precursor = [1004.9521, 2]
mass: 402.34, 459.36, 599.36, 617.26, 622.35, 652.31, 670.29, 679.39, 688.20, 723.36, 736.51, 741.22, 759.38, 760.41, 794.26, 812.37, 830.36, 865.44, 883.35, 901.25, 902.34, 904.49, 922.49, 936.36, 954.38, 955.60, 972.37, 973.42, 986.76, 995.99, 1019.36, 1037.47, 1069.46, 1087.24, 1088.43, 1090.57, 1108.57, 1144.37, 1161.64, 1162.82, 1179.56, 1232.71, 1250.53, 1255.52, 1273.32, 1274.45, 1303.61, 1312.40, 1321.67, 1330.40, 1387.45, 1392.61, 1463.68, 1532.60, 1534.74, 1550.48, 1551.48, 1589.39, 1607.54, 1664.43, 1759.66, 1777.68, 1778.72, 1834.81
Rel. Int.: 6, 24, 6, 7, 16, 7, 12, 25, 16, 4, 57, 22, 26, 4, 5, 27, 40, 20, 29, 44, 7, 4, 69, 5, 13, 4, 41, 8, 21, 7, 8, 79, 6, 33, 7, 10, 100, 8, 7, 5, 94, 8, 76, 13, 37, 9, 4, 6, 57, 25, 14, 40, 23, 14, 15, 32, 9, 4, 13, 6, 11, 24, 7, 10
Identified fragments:
402.34 y4
459.36 y5
622.35 y6
679.39 y7
736.51 y8
865.44 y9
922.49 y10
1037.47 y11
1108.57 y12
1179.56 y13
1250.53 y14
1321.67 y15
1392.61 y16
1463.68 y17
1534.74 y18
617.26 b8
688.20 b9
759.38 b10
830.36 b11
901.25 b12
972.37 b13
1087.24 b14
1144.37 b15
1273.32 b16
1330.40 b17
1387.45 b18
1550.48 b19
1607.54 b20
1664.43 b21
1777.68 b22
1834.81 b23
904.49 y10-H2O
1019.36 y11-H2O
1090.57 y12-H2O
1161.64 y13-H2O
1232.71 y14-H2O
1303.61 y15-H2O
652.31 y15-H2O(2+)
723.36 y17-H2O(2+)
599.36 b8-H2O
670.29 b9-H2O
741.22 b10-H2O
812.37 b11-H2O
883.35 b12-H2O
954.38 b13-H2O
1069.46 b14-H2O
1255.52 b16-H2O
1312.40 b17-H2O
1532.60 b19-H2O
1759.66 b22-H2O
995.99 parent-H2O(2+)
760.41 b10+i
902.34 b12+i
973.42 b13+i
1088.43 b14+i
1162.82 y13-H2O+i
1274.45 b16+i
1551.48 b19+i
1778.72 b22+i
Peptide matches: {"GGDSSAAAAAAAADGEGGYGGLGR": "very high, 99%"}
Mods: none
Chemical formula: C80H125N27O34
Calculated monoisotopic mass: 2007.8882 Da
Matched intensity: 97%
Bond coverage: 18 of 23
Neutral mass: 2007.890 Da
Residues the ladder does not order: G1-A6

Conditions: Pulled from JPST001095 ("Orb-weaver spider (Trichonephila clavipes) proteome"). The sample was obtained from Trichonephila clavipes. The sample: material: dragline silk. Proteolytic enzyme: trypsin. MS/MS acquired on LTQ Orbitrap. MS2 resolution: low (0.5 m/z tolerance).